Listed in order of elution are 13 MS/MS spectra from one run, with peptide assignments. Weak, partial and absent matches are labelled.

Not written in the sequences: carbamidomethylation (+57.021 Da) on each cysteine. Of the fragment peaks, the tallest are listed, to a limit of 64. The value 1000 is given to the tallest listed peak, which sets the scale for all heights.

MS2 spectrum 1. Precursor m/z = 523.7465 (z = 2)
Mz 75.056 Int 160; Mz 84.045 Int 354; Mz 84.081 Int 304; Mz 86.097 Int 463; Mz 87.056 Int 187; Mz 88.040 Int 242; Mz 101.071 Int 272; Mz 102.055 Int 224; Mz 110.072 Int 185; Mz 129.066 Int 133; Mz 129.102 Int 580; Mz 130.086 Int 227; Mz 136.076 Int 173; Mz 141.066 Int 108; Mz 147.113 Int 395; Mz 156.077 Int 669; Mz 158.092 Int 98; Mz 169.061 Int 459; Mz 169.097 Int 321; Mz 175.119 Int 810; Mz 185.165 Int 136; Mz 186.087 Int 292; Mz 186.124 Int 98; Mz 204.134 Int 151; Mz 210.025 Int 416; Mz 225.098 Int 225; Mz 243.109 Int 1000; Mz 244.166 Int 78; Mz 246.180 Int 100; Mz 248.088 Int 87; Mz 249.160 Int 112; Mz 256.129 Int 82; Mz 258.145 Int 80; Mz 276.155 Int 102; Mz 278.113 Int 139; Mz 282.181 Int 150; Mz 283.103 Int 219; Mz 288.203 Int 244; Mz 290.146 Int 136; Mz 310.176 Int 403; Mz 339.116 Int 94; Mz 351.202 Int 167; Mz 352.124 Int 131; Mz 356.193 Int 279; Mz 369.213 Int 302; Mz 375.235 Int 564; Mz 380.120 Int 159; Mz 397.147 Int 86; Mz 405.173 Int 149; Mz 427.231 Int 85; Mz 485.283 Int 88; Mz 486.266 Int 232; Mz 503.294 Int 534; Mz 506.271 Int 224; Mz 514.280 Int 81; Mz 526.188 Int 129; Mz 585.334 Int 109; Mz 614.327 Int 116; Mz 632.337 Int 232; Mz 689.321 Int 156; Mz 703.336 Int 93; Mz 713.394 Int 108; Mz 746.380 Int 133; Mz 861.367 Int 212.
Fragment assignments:
175.12 y1
288.20 y2
375.24 y3
503.29 y4
632.34 y5
746.38 y6
158.09 y1-NH3
485.28 y4-H2O
486.27 y4-NH3
614.33 y5-H2O
169.06 b2-H2O
283.10 b3-H2O
397.15 b4-H2O
526.19 b5-H2O
102.06 a1
84.05 imm(E-H2O)
86.10 imm(L/I)
87.06 imm(N)
101.07 imm(Q)
Best hit: EGNNEQSLR, probability 99%
Cleavages seen: 6 of 8

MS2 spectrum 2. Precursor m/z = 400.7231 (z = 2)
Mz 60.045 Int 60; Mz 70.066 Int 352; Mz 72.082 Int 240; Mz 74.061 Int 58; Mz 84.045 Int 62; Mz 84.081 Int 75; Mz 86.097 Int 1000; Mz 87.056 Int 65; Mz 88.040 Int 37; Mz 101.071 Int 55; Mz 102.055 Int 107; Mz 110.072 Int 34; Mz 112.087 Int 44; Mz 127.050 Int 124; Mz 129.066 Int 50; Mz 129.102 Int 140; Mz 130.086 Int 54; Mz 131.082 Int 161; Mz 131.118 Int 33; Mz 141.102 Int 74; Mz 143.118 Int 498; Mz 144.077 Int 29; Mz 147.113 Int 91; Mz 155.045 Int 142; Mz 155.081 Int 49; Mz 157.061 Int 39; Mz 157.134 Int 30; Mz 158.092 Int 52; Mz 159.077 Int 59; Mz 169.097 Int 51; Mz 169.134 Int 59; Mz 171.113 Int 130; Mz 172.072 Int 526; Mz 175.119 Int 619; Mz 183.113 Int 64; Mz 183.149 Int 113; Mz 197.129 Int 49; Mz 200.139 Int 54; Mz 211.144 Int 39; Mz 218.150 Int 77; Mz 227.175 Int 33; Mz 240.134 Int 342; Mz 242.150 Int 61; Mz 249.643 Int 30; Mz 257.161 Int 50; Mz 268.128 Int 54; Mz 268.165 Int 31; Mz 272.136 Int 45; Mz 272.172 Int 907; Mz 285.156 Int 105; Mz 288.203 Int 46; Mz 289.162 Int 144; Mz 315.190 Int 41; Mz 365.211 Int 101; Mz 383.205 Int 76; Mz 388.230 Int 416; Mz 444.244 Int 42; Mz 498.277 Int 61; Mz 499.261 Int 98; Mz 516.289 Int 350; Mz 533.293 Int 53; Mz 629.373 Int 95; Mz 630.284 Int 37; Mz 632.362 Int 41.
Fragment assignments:
175.12 y1
289.16 y2
388.23 y3
516.29 y4
629.37 y5
315.19 y5++
172.07 b2
285.16 b3
158.09 y1-NH3
272.14 y2-NH3
498.28 y4-H2O
499.26 y4-NH3
155.05 b2-NH3
268.13 b3-NH3
144.08 a2
257.16 a3
242.15 internal IQ
72.08 imm(V)
84.05 imm(Q-NH3)
86.10 imm(L/I)
87.06 imm(N)
101.07 imm(Q)
112.09 imm(R-NH3)
Best hit: GNIQVNR, probability 85%; alternatively something unlisted, probability 15%
Cleavages seen: 5 of 6

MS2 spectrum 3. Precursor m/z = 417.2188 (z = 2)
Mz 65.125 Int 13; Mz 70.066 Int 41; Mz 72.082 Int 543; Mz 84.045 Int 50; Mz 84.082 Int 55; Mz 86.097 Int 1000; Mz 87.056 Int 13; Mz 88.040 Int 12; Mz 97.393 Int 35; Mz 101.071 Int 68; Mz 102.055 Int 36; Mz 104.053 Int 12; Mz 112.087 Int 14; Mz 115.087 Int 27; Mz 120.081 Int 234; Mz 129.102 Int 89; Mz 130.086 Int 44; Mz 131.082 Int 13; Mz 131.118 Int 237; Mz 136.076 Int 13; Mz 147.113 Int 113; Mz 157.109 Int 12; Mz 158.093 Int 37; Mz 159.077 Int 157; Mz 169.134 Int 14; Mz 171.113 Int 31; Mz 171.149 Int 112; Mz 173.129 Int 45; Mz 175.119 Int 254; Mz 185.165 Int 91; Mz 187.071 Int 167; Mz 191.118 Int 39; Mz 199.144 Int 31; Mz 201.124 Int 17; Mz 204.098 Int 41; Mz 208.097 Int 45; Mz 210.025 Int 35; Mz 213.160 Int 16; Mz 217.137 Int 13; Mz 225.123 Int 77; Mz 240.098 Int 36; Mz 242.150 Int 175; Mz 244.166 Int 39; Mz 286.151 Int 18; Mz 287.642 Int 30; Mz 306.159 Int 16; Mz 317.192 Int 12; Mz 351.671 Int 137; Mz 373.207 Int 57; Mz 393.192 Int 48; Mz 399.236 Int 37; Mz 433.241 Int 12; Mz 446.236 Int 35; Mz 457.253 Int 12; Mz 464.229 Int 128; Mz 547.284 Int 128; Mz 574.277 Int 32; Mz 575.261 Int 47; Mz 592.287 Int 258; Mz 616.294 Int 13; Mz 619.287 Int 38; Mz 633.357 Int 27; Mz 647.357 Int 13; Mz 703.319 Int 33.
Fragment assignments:
175.12 y1
306.16 y2
393.19 y3
464.23 y4
592.29 y5
242.15 b2
157.11 y1-H2O
158.09 y1-NH3
574.28 y5-H2O
575.26 y5-NH3
287.64 y5-H2O++
703.32 y6-NH3
351.67 y6-H2O++
225.12 b2-NH3
131.08 internal AS-CO
159.08 internal AS
84.05 imm(Q-NH3)
86.10 imm(L/I)
101.07 imm(Q)
104.05 imm(M)
112.09 imm(R-NH3)
Best hit: LQQASMR, probability 90%
Cleavages seen: 5 of 6

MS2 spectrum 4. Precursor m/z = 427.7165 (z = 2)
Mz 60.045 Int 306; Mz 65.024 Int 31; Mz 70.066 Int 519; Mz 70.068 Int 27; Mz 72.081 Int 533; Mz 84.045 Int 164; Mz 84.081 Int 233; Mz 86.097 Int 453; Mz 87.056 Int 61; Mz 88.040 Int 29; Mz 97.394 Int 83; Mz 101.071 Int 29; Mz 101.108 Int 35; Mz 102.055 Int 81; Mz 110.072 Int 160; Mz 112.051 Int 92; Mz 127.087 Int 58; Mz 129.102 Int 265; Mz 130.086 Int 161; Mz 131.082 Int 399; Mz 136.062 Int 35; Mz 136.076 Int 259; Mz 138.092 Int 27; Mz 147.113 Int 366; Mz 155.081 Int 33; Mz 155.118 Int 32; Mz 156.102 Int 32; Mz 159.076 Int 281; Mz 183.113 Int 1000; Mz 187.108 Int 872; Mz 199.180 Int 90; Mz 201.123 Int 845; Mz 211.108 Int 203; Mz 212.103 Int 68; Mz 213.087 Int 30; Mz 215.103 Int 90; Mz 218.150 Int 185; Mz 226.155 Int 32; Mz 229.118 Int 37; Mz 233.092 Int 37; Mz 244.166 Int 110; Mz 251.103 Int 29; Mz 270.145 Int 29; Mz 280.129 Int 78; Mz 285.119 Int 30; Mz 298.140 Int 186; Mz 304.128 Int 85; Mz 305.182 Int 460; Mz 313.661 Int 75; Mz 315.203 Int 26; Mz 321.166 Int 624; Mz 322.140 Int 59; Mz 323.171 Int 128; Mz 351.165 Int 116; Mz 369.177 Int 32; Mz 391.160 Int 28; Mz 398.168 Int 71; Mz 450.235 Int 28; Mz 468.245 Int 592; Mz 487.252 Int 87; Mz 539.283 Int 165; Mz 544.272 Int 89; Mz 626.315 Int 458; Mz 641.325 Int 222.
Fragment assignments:
147.11 y1
218.15 y2
305.18 y3
468.25 y4
539.28 y5
270.15 y5++
626.32 y6
313.66 y6++
229.12 b2
129.10 y1-H2O
130.09 y1-NH3
450.24 y4-H2O
211.11 b2-H2O
298.14 b3-H2O
369.18 b4-H2O
102.06 a1
201.12 a2
304.13 internal SAY-H2O
322.14 internal SAY
60.05 imm(S)
72.08 imm(V)
84.05 imm(E-H2O)
84.08 imm(K-NH3)
101.11 imm(K)
136.08 imm(Y)
Best hit: EVSAYSAK, probability 95%
Cleavages seen: 6 of 7

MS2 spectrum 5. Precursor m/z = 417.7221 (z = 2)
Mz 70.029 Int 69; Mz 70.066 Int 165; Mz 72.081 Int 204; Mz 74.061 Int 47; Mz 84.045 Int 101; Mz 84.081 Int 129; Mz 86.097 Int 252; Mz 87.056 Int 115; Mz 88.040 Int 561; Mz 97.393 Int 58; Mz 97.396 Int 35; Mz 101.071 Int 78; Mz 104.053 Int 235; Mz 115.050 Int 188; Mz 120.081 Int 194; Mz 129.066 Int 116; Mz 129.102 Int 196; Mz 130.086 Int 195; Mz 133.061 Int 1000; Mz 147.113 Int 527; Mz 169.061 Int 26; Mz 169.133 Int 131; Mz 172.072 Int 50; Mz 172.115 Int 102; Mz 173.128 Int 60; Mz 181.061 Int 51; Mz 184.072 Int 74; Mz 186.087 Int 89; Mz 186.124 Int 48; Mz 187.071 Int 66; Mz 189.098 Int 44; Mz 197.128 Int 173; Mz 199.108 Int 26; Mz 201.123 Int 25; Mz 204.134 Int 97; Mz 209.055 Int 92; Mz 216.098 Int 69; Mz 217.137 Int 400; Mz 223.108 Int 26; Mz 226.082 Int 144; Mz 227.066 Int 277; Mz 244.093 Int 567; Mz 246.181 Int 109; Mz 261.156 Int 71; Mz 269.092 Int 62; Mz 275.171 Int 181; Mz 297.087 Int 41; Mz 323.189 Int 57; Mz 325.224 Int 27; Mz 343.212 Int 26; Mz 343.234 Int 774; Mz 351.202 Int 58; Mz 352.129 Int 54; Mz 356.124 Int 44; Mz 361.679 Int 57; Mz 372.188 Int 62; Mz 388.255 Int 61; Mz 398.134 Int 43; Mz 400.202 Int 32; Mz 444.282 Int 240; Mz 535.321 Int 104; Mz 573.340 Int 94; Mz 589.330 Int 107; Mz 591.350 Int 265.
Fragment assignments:
147.11 y1
246.18 y2
343.23 y3
444.28 y4
591.35 y5
244.09 b2
129.10 y1-H2O
130.09 y1-NH3
325.22 y3-H2O
573.34 y5-H2O
351.20 y6-H2O++
226.08 b2-H2O
227.07 b2-NH3
88.04 a1
216.10 a2
169.13 internal PV-CO
197.13 internal PV
199.11 internal TP
70.07 imm(P)
72.08 imm(V)
74.06 imm(T)
84.05 imm(Q-NH3)
84.08 imm(K-NH3)
101.07 imm(Q)
120.08 imm(F)
Best hit: DQFTPVK, probability 90%
Cleavages seen: 5 of 6

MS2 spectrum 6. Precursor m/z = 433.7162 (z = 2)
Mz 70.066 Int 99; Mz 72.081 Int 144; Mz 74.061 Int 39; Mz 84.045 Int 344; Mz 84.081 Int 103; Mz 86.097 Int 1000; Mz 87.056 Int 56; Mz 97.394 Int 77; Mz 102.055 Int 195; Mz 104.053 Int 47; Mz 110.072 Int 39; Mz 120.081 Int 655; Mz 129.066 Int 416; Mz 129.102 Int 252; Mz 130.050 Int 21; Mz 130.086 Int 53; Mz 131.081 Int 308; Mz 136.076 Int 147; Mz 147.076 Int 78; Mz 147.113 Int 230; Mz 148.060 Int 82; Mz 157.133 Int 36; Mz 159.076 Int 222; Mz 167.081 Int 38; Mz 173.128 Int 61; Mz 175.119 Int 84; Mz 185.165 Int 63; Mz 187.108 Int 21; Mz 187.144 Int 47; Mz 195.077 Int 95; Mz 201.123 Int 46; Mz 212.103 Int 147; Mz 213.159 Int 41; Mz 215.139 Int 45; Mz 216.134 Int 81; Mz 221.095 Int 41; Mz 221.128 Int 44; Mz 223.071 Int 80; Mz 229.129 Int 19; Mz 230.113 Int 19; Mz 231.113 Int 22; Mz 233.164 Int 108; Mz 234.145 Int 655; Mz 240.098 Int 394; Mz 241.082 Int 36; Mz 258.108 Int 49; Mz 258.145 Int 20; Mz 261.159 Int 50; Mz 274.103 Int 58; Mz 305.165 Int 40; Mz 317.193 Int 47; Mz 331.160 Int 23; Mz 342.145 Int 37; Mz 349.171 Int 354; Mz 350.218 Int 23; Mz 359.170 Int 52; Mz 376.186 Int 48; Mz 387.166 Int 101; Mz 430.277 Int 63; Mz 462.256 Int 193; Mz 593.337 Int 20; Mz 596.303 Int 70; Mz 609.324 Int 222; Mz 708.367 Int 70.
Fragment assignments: no assignments
Best hit: none found

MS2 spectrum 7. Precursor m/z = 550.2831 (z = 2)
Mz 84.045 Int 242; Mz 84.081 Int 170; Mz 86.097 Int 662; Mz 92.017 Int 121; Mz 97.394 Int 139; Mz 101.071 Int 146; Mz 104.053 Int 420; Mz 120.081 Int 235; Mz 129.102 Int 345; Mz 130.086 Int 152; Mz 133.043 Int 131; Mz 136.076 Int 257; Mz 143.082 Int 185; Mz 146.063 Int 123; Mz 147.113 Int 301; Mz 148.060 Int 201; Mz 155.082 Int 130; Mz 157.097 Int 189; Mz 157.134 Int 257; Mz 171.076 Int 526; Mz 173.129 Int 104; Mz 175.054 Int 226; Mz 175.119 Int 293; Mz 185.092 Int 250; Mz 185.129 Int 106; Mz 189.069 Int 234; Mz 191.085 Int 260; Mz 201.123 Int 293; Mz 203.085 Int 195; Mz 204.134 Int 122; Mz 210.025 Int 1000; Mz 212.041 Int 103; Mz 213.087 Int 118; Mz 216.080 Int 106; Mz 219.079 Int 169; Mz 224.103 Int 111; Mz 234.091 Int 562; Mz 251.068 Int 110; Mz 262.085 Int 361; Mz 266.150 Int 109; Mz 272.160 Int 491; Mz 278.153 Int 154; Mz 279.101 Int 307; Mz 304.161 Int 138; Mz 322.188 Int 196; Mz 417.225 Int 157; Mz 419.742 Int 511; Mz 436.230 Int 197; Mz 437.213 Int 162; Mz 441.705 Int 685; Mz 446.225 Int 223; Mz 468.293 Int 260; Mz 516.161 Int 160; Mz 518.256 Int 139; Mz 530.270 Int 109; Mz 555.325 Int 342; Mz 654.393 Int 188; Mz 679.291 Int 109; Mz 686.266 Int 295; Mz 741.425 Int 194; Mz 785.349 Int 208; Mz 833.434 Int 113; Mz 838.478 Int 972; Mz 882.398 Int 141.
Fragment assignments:
175.12 y1
468.29 y4
555.33 y5
654.39 y6
741.43 y7
838.48 y8
419.74 y8++
262.09 b2
133.04 a1
234.09 a2
Best hit: CTPSVSPPVR, probability 90%
Cleavages seen: 6 of 9

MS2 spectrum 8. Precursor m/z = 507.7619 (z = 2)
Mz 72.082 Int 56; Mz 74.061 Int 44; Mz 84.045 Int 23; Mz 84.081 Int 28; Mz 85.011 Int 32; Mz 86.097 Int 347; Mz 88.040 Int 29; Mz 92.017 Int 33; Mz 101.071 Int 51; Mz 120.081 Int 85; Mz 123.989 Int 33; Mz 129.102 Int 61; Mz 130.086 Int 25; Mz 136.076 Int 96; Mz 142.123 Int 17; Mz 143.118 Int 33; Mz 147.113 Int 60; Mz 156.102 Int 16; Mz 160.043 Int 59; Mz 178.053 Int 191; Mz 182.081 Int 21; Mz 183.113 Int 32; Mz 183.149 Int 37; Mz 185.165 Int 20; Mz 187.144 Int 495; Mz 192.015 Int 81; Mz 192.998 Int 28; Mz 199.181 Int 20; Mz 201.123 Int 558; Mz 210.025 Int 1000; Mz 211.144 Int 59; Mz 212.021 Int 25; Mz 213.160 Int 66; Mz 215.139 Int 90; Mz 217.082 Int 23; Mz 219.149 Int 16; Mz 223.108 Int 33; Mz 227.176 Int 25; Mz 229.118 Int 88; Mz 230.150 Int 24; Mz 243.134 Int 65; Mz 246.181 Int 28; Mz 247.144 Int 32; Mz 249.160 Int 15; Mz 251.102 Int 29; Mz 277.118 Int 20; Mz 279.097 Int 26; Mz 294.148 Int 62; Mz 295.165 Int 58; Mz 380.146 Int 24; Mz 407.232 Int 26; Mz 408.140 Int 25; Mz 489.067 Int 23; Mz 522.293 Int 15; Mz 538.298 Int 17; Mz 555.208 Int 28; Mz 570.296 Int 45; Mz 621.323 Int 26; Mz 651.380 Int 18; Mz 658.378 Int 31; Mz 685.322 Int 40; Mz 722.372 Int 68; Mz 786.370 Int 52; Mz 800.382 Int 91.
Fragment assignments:
147.11 y1
246.18 y2
522.29 y4
201.12 b2
129.10 y1-H2O
130.09 y1-NH3
183.11 b2-H2O
380.15 internal SYE
72.08 imm(V)
84.05 imm(E-H2O)
84.08 imm(K-NH3)
86.10 imm(L/I)
120.08 imm(F)
136.08 imm(Y)
Best hit: ISYEEFVK, probability 55%; alternatively something unlisted, probability 45%

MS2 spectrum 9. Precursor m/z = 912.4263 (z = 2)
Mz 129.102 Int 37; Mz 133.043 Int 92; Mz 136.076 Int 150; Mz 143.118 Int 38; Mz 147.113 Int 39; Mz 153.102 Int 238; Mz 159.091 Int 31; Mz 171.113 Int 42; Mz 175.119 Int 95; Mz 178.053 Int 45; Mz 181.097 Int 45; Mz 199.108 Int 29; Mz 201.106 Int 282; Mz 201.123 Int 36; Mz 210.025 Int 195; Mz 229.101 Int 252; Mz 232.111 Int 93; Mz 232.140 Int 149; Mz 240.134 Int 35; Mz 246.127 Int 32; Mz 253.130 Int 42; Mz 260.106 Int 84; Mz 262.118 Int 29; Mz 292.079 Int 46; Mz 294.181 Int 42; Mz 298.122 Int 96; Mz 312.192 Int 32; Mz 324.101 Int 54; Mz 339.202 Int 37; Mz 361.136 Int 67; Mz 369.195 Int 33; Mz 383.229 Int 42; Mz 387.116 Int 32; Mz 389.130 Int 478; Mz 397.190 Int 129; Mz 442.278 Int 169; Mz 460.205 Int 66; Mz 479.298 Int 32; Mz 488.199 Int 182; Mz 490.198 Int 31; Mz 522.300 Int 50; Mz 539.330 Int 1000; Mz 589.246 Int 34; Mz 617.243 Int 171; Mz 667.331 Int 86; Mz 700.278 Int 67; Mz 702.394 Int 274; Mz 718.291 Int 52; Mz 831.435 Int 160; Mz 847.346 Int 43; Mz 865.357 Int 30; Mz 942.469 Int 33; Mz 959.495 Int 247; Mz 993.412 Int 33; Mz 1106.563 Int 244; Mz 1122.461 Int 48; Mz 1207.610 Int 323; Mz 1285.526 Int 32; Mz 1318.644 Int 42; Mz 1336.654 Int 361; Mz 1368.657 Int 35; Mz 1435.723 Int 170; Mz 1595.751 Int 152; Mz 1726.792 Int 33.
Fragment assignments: no assignments
Best hit: not identified

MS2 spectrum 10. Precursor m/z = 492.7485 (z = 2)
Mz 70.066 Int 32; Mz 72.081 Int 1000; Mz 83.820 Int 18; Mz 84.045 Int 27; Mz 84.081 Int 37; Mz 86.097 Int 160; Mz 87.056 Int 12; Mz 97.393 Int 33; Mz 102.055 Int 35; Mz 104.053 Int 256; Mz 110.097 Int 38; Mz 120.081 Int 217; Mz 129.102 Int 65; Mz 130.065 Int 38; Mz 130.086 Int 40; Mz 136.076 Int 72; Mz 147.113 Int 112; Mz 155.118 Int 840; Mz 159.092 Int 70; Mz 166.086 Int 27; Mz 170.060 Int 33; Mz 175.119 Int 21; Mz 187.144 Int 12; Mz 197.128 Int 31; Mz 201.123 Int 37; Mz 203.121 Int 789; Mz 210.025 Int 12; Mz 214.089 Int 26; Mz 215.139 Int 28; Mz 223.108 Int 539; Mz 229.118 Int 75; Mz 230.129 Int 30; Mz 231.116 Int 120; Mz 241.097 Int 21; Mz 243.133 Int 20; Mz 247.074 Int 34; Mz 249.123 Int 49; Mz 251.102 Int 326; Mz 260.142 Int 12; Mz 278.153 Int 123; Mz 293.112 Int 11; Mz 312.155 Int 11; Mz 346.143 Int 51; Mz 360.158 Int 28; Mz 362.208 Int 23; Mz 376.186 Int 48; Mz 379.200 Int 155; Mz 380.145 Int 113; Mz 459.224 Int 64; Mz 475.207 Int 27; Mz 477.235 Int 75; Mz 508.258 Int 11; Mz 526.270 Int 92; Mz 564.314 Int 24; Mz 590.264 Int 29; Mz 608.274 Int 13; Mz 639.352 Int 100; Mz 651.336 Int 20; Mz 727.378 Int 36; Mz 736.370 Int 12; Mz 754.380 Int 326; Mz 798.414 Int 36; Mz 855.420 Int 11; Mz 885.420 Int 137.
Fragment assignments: no assignments
Best hit: unassigned

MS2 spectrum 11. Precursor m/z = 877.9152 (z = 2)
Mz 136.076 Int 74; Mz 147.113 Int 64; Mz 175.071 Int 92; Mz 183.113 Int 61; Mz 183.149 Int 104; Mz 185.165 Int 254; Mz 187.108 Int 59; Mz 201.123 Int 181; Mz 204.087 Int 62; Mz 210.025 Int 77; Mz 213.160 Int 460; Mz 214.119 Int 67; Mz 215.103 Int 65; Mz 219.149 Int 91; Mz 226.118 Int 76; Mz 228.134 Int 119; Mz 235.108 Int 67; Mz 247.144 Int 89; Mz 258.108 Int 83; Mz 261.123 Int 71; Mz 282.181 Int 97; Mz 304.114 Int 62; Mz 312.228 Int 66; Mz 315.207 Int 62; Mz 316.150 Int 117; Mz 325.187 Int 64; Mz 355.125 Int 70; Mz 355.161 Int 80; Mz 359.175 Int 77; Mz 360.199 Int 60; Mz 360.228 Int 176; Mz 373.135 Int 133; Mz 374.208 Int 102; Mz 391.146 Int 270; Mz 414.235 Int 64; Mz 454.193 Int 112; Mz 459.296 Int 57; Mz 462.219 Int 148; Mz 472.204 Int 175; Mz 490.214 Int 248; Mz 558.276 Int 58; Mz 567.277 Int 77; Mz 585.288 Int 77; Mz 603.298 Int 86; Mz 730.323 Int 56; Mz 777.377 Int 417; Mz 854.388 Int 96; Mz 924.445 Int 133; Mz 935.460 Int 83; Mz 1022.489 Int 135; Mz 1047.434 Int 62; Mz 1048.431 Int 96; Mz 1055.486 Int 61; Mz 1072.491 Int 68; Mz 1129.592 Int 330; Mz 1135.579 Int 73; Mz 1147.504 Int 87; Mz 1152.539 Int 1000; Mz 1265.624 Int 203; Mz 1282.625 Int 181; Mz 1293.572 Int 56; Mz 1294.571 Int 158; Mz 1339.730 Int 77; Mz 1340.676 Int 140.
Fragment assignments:
147.11 y1
777.38 y6
924.45 y7
1055.49 y8
1152.54 y9
1265.62 y10
175.07 b2
391.15 b4
490.21 b5
603.30 b6
258.11 b3-H2O
373.14 b4-H2O
472.20 b5-H2O
585.29 b6-H2O
462.22 a5
304.11 internal STD
316.15 internal TDV
355.16 internal PQE
730.32 internal PMFPQE
Best hit: SSTDVLPMFPQEFEK, probability 90%
Cleavages seen: 8 of 14
Probable co-eluting peptide: VLFVFVDNDVEDNAR/2 at m/z 876.43, with b2 213.16, y3 360.20, b3 360.23, b4 459.30, y9 1047.43, y11 1293.57

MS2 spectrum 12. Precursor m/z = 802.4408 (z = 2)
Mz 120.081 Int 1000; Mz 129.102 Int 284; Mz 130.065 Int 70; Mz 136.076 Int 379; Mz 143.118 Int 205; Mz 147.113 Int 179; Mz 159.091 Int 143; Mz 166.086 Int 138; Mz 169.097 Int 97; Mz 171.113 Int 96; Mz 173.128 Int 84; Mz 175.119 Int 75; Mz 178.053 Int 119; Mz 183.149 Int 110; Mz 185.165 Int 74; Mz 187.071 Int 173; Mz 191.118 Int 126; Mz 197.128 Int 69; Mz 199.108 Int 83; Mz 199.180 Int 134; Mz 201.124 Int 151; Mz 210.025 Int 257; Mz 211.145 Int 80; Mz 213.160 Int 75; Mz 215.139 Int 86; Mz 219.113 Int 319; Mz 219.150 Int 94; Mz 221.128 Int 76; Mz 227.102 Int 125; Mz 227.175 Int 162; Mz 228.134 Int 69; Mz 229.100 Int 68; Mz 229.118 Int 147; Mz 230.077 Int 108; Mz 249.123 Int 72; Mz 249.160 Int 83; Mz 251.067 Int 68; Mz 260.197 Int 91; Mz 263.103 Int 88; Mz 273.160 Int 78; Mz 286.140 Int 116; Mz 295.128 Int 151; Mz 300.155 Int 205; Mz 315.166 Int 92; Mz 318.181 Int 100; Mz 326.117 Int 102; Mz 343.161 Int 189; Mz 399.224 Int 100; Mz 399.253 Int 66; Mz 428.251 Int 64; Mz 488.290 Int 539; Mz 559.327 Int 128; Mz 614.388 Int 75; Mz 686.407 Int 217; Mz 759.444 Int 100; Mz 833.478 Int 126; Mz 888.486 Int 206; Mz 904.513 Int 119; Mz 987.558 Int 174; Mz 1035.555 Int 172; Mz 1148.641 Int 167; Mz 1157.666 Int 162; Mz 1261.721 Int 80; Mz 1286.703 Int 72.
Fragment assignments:
147.11 y1
260.20 y2
488.29 y4
559.33 y5
759.44 y7
888.49 y8
987.56 y9
1157.67 y11
1286.70 y12
219.11 b2
318.18 b3
129.10 y1-H2O
191.12 a2
286.14 internal VEG
300.16 internal AVE
399.22 internal VEGL
120.08 imm(F)
Best hit: FAVEGLVESLAPMLK, probability 99%
Cleavages seen: 10 of 14

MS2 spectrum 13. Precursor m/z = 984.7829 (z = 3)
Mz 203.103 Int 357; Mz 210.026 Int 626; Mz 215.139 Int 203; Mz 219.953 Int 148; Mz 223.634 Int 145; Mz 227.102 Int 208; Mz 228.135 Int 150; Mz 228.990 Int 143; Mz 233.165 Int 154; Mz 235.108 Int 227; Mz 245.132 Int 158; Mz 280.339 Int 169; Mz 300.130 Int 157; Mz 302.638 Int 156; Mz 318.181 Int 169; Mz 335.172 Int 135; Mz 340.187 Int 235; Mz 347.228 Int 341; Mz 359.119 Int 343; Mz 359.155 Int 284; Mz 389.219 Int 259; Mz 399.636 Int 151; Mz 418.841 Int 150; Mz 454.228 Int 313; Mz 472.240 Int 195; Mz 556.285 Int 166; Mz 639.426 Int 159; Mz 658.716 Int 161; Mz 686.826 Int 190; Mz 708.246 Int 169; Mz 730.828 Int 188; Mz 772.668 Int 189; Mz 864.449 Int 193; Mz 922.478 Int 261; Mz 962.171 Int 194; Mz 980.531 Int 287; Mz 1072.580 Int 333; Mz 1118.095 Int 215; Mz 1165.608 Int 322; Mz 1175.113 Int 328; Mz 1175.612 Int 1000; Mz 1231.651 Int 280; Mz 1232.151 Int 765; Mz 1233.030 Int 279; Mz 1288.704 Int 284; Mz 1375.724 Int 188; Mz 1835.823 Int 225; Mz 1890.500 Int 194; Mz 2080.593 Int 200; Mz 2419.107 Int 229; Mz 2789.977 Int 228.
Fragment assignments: no assignments
Best hit: unidentified

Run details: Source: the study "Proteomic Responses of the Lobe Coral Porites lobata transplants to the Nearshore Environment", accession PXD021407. Sample species: Porites lobata. Coral host S9 fraction in 6 M urea, centrifuged to remove zooxanthellae; reduced, alkylated, trypsin-digested; nanoLC C18 (5-35% acetonitrile, 90 min) on Q Exactive, top-20 DDA, triplicate injections, QC every 5th injection. Conditions of this sample: material: coral fragment; extract: host S9 post-mitochondrial protein fraction, tryptic digest. Proteins were proteolysed with trypsin. Tandem mass spectra were obtained on Q Exactive by means of HCD fragmentation.